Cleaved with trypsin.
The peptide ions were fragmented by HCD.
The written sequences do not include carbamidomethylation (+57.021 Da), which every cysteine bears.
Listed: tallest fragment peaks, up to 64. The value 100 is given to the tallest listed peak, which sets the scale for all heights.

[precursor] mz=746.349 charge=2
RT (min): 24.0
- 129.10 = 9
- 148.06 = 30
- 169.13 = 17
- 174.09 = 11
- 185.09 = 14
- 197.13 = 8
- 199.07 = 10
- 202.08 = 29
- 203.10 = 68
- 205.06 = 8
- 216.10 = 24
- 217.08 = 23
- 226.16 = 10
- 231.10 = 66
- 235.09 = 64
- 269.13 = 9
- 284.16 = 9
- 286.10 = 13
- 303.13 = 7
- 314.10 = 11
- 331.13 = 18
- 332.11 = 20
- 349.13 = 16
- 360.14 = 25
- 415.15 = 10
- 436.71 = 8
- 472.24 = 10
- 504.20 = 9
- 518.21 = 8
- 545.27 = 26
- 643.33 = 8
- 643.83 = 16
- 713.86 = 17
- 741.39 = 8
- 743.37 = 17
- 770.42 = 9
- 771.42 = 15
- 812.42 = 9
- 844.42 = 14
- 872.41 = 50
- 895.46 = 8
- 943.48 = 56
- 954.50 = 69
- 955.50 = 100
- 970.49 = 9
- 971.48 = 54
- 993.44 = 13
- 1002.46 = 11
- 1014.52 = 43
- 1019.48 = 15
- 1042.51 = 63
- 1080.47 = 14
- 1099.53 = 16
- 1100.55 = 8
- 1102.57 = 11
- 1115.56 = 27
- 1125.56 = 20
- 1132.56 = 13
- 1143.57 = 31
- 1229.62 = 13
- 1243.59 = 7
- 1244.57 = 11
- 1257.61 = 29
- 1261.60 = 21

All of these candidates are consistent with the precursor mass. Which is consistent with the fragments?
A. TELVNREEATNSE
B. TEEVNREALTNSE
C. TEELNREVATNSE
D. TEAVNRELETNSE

Answer: C (TEELNREVATNSE). Matched b and y ions: 9 for A, 10 for B, 15 for C and 8 for D.

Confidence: very strong
Fragment assignments:
| m/z | ion |
|---|---|
| 203.10 | a2 |
| 231.10 | b2 |
| 235.09 | y2 |
| 1042.51 | b9 |
| 943.48 | a8 |
| 971.48 | b8 |
| 872.41 | b7 |
| 1014.52 | a9 |
| 1143.57 | b10 |
| 148.06 | y1 |
| 202.08 | int NS |
| 1257.61 | b11 |
| 360.14 | b3 |
| 216.10 | int TN |
| 217.08 | y2-H2O |
| 1261.60 | y11 |
| 1125.56 | b10-H2O |
| 332.11 | y3-NH3 |
| 331.13 | y3-H2O |
| 743.37 | b6 |
| 349.13 | y3 |
| 1019.48 | y9 |
| 1132.56 | y10 |
| 1229.62 | a11 |
| 1002.46 | y9-NH3 |
| 1244.57 | y11-NH3 |
| 174.09 | int NS-CO |
| 504.20 | y5-NH3 |
| 436.71 | b7²⁺ |
| 303.13 | int TNS |
| 1243.59 | y11-H2O |